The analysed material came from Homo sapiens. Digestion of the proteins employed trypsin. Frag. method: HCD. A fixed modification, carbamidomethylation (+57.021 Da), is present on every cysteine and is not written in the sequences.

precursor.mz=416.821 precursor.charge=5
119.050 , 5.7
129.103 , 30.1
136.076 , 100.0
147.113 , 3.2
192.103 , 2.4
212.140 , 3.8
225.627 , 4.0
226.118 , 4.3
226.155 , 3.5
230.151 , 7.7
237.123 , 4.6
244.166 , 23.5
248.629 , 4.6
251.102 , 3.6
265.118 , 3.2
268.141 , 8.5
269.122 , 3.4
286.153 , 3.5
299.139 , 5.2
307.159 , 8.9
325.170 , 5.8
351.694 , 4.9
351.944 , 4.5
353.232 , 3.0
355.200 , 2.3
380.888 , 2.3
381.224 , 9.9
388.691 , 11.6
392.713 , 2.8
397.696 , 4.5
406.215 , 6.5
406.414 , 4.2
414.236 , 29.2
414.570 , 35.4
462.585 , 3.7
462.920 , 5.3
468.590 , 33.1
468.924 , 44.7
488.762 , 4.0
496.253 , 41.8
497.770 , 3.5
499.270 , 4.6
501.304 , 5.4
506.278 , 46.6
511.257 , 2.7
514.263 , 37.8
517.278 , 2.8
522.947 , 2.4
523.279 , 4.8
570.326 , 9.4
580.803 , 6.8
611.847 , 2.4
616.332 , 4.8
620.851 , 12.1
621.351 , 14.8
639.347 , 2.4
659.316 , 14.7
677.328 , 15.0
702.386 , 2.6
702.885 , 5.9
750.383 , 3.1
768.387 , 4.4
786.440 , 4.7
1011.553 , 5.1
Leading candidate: ERLDYYTKPQGLDKEPK (0.99)
Modifications: none | Formula: C93H146N24O30 | Calculated monoisotopic mass: 2079.0637 Da | Matched intensity: 82% | Protein's organism: Homo sapiens | Precursor neutral mass: 2079.069 Da
Peak labels:
136.076: Y immonium
506.278: y_9²⁺
468.924: y_12³⁺ M+1
496.253: b_4-H2O
514.263: b_4
414.570: y_11³⁺ M+1
468.590: y_12³⁺
129.103: y_1-H2O
414.236: y_11³⁺
244.166: y_2
677.328: b_5
621.351: y_11²⁺ M+1
659.316: b_5-H2O
620.851: y_11²⁺
381.224: b_3-H2O
570.326: y_10²⁺
268.141: b_2-H2O
230.151: int(TK)
501.304: y_4
1011.553: y_9
616.332: y_5
786.440: y_7
248.629: b_4-H2O²⁺
237.123: int(YT-CO)
226.118: int(PQ)
212.140: int(TK-H2O)
286.153: b_2
497.770: y_9-NH3²⁺
226.155: y_2-H2O
269.122: b_2-NH3
265.118: int(YT)
147.113: y_1
511.257: int(PQGLD)
702.386: y_12²⁺
639.347: int(PQGLDK)
522.947: y_13³⁺
611.847: y_11-H2O²⁺
355.200: y_3-H2O